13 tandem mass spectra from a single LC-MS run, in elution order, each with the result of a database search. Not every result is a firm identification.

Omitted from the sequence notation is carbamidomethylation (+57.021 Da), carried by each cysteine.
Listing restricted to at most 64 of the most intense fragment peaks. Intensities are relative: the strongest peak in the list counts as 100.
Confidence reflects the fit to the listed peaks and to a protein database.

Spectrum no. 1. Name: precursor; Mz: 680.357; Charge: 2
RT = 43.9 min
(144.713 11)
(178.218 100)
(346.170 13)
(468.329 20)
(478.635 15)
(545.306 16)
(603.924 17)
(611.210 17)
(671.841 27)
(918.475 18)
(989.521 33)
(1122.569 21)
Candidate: LEQAMK[GG]EIQR 0.90
Modified residues: a diglycine remnant of ubiquitin on K6
Chemical formula: C56H98N18O19S
Backbone bonds with an ion: 3 of 9
Protein match: Nucleoprotein TPR (TPR, P12270)
Peak identities: 545.306 is y(4), 918.475 is y(6), 989.521 is y(7), 671.841 is precursor-NH3++

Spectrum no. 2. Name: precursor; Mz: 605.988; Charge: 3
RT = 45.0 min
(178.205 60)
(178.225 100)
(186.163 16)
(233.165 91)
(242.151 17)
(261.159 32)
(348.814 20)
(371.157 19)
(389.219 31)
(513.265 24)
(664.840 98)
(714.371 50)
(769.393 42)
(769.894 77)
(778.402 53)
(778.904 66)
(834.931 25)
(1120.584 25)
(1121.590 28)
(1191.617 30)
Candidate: FLQVHASSGHK[GG]YSLK 0.90
Modified residues: a diglycine remnant of ubiquitin on K11
Chemical formula: C82H126N24O23
Backbone bonds with an ion: 6 of 14
Protein match: Protein pelota homolog (PELO, Q9BRX2)
Peak identities: 1120.584 is y(9), 1191.617 is y(10), 664.840 is y(11)++, 714.371 is y(12)++, 778.402 is y(13)++, 834.931 is y(14)++, 261.159 is b(2), 389.219 is b(3), 769.393 is y(13)-H2O++, 769.894 is y(13)-NH3++, 233.165 is a(2), 242.151 is internal LQ, 778.904 is y(13)++ isotope, 1121.590 is y(9) isotope

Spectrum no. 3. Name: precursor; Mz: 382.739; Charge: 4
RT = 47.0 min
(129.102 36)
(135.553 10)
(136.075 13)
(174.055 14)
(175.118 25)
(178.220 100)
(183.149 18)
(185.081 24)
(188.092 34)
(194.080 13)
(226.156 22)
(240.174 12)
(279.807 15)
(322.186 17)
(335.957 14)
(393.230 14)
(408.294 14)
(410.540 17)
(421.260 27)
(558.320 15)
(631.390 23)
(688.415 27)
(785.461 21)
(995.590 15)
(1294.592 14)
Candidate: LPPPKPLPGTLK[GG]R 0.90
Modified residues: a diglycine remnant of ubiquitin on K12
Chemical formula: C71H122N20O17
Backbone bonds with an ion: 5 of 12
Protein match: Disintegrin and metalloproteinase domain-containing protein 10 (ADAM10, O14672)
Peak identities: 175.118 is y(1), 631.390 is y(4), 688.415 is y(5), 785.461 is y(6), 393.230 is y(6)++, 995.590 is y(8), 183.149 is a(2)

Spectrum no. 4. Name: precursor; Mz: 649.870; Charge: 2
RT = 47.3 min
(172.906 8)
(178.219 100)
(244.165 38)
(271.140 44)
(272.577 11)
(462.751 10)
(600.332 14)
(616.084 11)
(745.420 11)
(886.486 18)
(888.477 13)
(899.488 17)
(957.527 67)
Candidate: VK[GG]AEVATELPK 0.90
Modified residues: a diglycine remnant of ubiquitin on K2
Chemical formula: C57H99N15O19
Backbone bonds with an ion: 4 of 10
Protein match: Chromodomain-helicase-DNA-binding protein 1-like (CHD1L, Q86WJ1)
Peak identities: 244.165 is y(2), 886.486 is y(8), 957.527 is y(9), 600.332 is y(10)++, 462.751 is b(8)-H2O++

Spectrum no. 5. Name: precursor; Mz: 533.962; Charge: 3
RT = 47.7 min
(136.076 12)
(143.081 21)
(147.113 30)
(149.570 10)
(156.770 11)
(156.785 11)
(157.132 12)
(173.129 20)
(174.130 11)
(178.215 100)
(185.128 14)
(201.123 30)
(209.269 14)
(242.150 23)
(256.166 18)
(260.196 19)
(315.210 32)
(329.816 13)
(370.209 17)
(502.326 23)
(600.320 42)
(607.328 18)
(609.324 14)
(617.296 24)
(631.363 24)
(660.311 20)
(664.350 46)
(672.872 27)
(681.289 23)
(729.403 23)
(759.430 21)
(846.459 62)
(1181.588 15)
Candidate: AALQQK[GG]SQEELLK 0.99
Modified residues: a diglycine remnant of ubiquitin on K6
Chemical formula: C68H118N20O24
Backbone bonds with an ion: 8 of 12
Protein match: Mitogen-activated protein kinase kinase kinase 21 (MAP3K21, Q5TCX8)
Peak identities: 147.113 is y(1), 260.196 is y(2), 502.326 is y(4), 631.363 is y(5), 759.430 is y(6), 846.459 is y(7), 672.872 is y(10)++, 729.403 is y(11)++, 143.081 is b(2), 256.166 is b(3), 600.320 is y(9)-NH3++, 664.350 is y(10)-NH3++, 157.132 is internal AL-CO, 185.128 is internal AL, 242.150 is internal LQ, 370.209 is internal LQQ

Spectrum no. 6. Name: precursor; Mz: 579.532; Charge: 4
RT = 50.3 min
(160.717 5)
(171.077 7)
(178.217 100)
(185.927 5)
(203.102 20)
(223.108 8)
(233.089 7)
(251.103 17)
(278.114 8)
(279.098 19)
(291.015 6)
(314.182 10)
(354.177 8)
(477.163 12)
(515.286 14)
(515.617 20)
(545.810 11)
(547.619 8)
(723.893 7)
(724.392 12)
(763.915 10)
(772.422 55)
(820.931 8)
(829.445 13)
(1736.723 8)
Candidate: ESYDYNPNK[GG]TNRPFISQK 0.60
Peak identities: 545.810 is y(9)++, 723.893 is y(11)++, 772.422 is y(12)++, 515.286 is y(12)+++, 829.445 is y(13)++, 763.915 is y(12)-NH3++, 820.931 is y(13)-NH3++, 477.163 is b(4)-H2O, 515.617 is y(12)+++ isotope, 724.392 is y(11)++ isotope

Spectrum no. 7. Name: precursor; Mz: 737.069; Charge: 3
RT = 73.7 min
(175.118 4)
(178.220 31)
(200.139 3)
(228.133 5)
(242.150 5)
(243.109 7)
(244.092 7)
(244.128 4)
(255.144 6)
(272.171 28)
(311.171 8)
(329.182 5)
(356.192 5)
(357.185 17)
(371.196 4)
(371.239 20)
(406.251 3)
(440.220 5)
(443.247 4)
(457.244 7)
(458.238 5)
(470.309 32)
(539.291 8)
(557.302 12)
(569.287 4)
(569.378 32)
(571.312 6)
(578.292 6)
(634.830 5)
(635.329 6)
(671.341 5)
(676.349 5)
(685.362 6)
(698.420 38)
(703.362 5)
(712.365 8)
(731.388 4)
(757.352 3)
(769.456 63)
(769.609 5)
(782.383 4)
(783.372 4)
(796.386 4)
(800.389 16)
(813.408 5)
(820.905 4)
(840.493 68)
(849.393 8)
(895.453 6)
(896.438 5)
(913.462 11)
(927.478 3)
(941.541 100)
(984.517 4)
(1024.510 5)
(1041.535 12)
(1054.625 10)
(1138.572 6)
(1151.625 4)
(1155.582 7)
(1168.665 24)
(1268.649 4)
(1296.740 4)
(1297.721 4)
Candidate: GGK[GG]TVNELQNLTAAEVVVPR 0.99
Modified residues: a diglycine remnant of ubiquitin on K3
Chemical formula: C94H161N29O32
Backbone bonds with an ion: 17 of 19
Protein match: Insulin-like growth factor 2 mRNA-binding protein 1 (IGF2BP1, Q9NZI8)
Peak identities: 175.118 is y(1), 272.171 is y(2), 371.239 is y(3), 470.309 is y(4), 569.378 is y(5), 698.420 is y(6), 769.456 is y(7), 840.493 is y(8), 941.541 is y(9), 1054.625 is y(10), 1168.665 is y(11), 1296.740 is y(12), 357.185 is b(3), 458.238 is b(4), 557.302 is b(5), 671.341 is b(6), 800.389 is b(7), 913.462 is b(8), 457.244 is b(8)++, 1041.535 is b(9), 1155.582 is b(10), 578.292 is b(10)++, 1268.649 is b(11), 634.830 is b(11)++, 685.362 is b(12)++, 820.905 is b(15)++, 255.144 is y(2)-NH3, 1151.625 is y(11)-NH3, 440.220 is b(4)-H2O, 539.291 is b(5)-H2O, 782.383 is b(7)-H2O, 783.372 is b(7)-NH3, 895.453 is b(8)-H2O, 896.438 is b(8)-NH3, 1024.510 is b(9)-NH3, 569.287 is b(10)-H2O++, 676.349 is b(12)-H2O++, 712.365 is b(13)-NH3++, 731.388 is precursor-NH3+++, 200.139 is internal NL-CO, 228.133 is internal NL, 242.150 is internal LQ, 243.109 is internal QN, 244.092 is internal NE, 244.128 is internal TAA, 311.171 is internal NLT-H2O, 329.182 is internal NLT, 356.192 is internal LQN, 635.329 is b(11)++ isotope

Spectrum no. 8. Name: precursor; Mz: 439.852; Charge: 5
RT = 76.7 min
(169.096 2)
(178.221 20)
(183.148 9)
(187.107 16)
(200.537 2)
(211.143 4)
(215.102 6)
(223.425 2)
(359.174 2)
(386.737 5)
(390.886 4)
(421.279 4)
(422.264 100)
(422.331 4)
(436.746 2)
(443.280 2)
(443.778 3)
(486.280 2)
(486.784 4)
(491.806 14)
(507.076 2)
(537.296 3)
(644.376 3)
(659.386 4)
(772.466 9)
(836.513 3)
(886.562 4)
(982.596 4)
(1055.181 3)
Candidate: DVVYK[GG]HFPIPLINRLEK 0.90
Modified residues: a diglycine remnant of ubiquitin on K5
Chemical formula: C103H163N27O26
Backbone bonds with an ion: 5 of 16
Protein match: E3 ubiquitin-protein ligase RNF213 (RNF213, Q63HN8)
Peak identities: 659.386 is y(5), 772.466 is y(6), 386.737 is y(6)++, 443.280 is y(7)++, 982.596 is y(8), 491.806 is y(8)++, 215.102 is b(2), 187.107 is a(2), 421.279 is internal PIPL

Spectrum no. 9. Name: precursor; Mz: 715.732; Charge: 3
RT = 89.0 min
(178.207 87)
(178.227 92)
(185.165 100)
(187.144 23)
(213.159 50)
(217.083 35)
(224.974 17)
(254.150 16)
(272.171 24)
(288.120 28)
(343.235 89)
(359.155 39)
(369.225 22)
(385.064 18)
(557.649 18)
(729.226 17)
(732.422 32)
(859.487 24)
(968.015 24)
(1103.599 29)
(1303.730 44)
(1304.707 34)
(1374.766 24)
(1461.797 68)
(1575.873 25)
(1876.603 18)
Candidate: VLSEAAISASLEK[GG]FEIPVK 0.90
Modified residues: a diglycine remnant of ubiquitin on K13
Chemical formula: C97H161N23O31
Backbone bonds with an ion: 6 of 18
Protein match: Fatty acid CoA ligase Acsl3 (ACSL3, O95573)
Peak identities: 343.235 is y(3), 732.422 is y(6), 1303.730 is y(10), 1374.766 is y(11), 1461.797 is y(12), 213.159 is b(2), 185.165 is a(2), 217.083 is internal SE, 288.120 is internal SEA, 359.155 is internal SEAA

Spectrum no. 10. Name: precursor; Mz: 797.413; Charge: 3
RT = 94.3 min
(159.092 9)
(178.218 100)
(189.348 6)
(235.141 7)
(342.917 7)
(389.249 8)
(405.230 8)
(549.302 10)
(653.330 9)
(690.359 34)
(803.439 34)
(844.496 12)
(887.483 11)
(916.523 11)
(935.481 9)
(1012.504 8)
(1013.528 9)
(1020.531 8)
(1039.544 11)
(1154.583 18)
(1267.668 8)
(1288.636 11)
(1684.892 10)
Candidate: NTFK[GG]VGAVAGNDWLIWDITR 0.90
Modified residues: a diglycine remnant of ubiquitin on K4
Chemical formula: C109H164N30O31
Backbone bonds with an ion: 5 of 19
Protein match: Nucleoporin Nup37 (NUP37, Q8NFH4)
Peak identities: 389.249 is y(3), 690.359 is y(5), 803.439 is y(6), 916.523 is y(7), 1288.636 is b(12), 935.481 is b(16)-NH3++, 159.092 is W immonium

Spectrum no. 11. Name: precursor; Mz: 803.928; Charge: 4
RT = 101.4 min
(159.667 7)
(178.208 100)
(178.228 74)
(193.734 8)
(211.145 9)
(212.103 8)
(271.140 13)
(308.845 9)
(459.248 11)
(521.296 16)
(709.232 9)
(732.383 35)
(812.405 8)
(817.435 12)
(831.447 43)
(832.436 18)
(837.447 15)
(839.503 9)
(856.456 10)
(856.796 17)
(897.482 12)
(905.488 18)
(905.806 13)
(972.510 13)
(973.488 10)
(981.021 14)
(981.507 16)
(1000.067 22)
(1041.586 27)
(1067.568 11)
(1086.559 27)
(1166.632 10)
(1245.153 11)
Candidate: AK[GG]LAEVLEAVMPHLDQTPNPLVSSVFHR 0.90
Modified residues: a diglycine remnant of ubiquitin on K2
Chemical formula: C143H230N40O42S
Backbone bonds with an ion: 9 of 27
Protein match: Ubiquitin conjugation factor E4 A (UBE4A, Q14139)
Peak identities: 459.248 is y(3), 732.383 is y(6), 831.447 is y(7), 1041.586 is y(9), 521.296 is y(9)++, 972.510 is y(17)++, 905.806 is y(24)+++, 839.503 is b(7), 981.021 is b(17)++, 1086.559 is b(19)++, 856.796 is b(23)+++

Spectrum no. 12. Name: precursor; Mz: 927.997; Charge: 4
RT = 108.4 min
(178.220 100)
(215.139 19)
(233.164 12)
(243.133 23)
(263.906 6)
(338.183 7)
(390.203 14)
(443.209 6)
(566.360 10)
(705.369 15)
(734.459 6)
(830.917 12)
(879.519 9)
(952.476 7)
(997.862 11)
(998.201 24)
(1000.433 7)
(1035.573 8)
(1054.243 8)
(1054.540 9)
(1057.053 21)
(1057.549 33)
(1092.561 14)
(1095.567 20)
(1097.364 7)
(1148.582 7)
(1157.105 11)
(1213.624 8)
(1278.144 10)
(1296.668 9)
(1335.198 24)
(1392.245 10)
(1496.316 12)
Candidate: EIFLSQPILLELEAPLK[GG]ICGDIHGQYTDLLR 0.90
Modified residues: a diglycine remnant of ubiquitin on K17
Chemical formula: C168H270N42O50S
Backbone bonds with an ion: 9 of 30
Protein match: Serine/threonine-protein phosphatase PP1-beta catalytic subunit (PPP1CB, P62140)
Peak identities: 830.917 is y(14)++, 1057.053 is y(17)++, 1092.561 is y(18)++, 1157.105 is y(19)++, 1213.624 is y(20)++, 1278.144 is y(21)++, 1496.316 is y(25)++, 997.862 is y(25)+++, 243.133 is b(2), 390.203 is b(3), 1148.582 is y(19)-NH3++, 1392.245 is b(24)-H2O++, 215.139 is a(2), 998.201 is y(25)+++ isotope, 1057.549 is y(17)++ isotope

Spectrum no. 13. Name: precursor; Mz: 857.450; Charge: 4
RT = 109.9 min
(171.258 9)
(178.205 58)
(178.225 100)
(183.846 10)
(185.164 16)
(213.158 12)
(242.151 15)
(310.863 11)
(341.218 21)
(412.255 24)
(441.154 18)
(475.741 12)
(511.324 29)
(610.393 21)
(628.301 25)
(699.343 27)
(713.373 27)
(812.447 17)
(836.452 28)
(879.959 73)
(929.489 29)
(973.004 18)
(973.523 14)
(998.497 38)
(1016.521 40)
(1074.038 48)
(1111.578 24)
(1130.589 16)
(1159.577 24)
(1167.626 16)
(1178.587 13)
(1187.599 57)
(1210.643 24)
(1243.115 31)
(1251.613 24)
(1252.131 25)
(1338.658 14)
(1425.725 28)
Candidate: VLQAVVDSLQGGLDSSVSFVSQVLGK[GG]ACVHGR 0.99
Modified residues: a diglycine remnant of ubiquitin on K26
Chemical formula: C147H244N44O48S
Backbone bonds with an ion: 21 of 31
Protein match: Telomere length regulation protein TEL2 homolog (TELO2, Q9Y4R8)
Peak identities: 628.301 is y(5), 699.343 is y(6), 998.497 is y(8), 1111.578 is y(9), 1210.643 is y(10), 1425.725 is y(12), 713.373 is y(12)++, 836.452 is y(14)++, 879.959 is y(15)++, 929.489 is y(16)++, 973.004 is y(17)++, 1016.521 is y(18)++, 1074.038 is y(19)++, 1130.589 is y(20)++, 1187.599 is y(22)++, 1251.613 is y(23)++, 213.158 is b(2), 341.218 is b(3), 412.255 is b(4), 511.324 is b(5), 610.393 is b(6), 812.447 is b(8), 1167.626 is b(12), 1178.587 is y(22)-H2O++, 1243.115 is y(23)-NH3++, 185.164 is a(2), 242.151 is internal LQ

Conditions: Species sampled: Homo sapiens. Cleaved with trypsin. Mass spectrometer: Orbitrap Fusion Lumos. Fragmentation method: HCD.